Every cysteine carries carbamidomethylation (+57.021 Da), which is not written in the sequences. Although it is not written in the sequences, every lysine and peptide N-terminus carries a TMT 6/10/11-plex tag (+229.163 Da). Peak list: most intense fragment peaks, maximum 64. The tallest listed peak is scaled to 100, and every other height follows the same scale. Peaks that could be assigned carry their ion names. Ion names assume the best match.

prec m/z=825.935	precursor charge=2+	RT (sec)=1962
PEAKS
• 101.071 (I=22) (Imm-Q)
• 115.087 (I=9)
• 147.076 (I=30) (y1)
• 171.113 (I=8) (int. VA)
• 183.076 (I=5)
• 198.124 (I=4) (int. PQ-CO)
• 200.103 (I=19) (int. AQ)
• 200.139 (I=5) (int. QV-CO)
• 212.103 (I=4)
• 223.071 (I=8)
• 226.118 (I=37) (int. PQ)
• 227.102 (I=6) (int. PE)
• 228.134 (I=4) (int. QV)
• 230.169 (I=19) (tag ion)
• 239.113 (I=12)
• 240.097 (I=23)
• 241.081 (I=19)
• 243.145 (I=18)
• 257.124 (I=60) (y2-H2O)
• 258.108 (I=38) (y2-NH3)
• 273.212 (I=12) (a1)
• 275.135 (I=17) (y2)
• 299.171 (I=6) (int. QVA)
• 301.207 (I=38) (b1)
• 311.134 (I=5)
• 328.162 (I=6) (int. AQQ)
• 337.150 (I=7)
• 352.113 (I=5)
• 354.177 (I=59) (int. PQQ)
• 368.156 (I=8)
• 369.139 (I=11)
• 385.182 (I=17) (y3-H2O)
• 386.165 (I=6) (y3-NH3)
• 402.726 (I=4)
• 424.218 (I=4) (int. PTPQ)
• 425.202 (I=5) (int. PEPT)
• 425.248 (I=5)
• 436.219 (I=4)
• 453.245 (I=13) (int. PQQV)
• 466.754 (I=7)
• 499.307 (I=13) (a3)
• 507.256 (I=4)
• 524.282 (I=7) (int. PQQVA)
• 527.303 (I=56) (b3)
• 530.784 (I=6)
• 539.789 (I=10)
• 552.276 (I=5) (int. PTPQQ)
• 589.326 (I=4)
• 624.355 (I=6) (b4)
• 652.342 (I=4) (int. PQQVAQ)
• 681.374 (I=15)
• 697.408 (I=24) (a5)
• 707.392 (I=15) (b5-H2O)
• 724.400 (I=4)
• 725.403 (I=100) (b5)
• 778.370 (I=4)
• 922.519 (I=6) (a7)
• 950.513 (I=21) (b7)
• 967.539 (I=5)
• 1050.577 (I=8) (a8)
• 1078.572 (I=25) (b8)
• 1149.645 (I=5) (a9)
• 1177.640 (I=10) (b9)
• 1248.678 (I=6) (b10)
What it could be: {"APEPTPQQVAQQQ": "99%"}
Formula: C68[13C]4H116N19[15N]O24; Explained intensity: 78%; Source protein: Chromodomain-helicase-DNA-binding protein 4 (CHD4, Q14839); Measured neutral mass: 1649.855 Da

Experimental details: The sample material stems from Homo sapiens. The digesting enzyme was trypsin. MS/MS on Q Exactive, fragmentation by HCD.